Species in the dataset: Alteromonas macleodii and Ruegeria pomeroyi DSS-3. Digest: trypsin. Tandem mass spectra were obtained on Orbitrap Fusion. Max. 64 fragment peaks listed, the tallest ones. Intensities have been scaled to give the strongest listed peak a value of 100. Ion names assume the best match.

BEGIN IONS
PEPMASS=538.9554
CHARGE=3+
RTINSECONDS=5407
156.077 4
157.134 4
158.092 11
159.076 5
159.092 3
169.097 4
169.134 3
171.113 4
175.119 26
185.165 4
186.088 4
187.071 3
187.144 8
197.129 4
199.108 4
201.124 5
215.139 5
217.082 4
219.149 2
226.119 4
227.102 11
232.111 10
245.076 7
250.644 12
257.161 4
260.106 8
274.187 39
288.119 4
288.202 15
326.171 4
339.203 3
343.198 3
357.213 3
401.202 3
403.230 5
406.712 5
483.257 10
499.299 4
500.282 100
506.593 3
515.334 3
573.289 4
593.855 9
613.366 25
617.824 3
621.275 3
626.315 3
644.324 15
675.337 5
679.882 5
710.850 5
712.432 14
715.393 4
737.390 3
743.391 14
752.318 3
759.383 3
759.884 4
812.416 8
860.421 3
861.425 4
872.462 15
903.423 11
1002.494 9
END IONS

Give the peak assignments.
m/z 175.119: y1
m/z 274.187: y2
m/z 403.230: y3
m/z 500.282: y4
m/z 250.644: y4^2
m/z 613.366: y5
m/z 712.432: y6
m/z 872.462: y7
m/z 357.213: b3
m/z 573.289: b5
m/z 644.324: b6
m/z 743.391: b7
m/z 903.423: b8
m/z 1002.494: b9
m/z 158.092: y1-17
m/z 257.161: y2-17
m/z 483.257: y4-17
m/z 226.119: b2-18
m/z 227.102: b2-17
m/z 339.203: b3-18
m/z 626.315: b6-18
m/z 715.393: a7
m/z 171.113: int(AV)
m/z 201.124: int(LS)
m/z 217.082: int(SE)
m/z 232.111: int(VC[Carbamidomethyl]-28)
m/z 260.106: int(VC[Carbamidomethyl])
m/z 288.119: int(SEA)
m/z 326.171: int(PEV)
m/z 401.202: int(LSEA)

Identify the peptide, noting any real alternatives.
DKLSEAVC[Carbamidomethyl]VIPEVR [almost certain]

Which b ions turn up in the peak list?
b3, b5, b6, b7, b8 and b9.

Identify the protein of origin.
Methyltransferase, FkbM family (SPO2020, Q5LRV3, Ruegeria pomeroyi), residues 171 to 184.

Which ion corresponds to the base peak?
m/z 500.282 is labelled y4, which refers to the last 4 residues (PEVR), charge 1+.

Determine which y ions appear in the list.
y1, y2, y3, y4, y5, y6 and y7.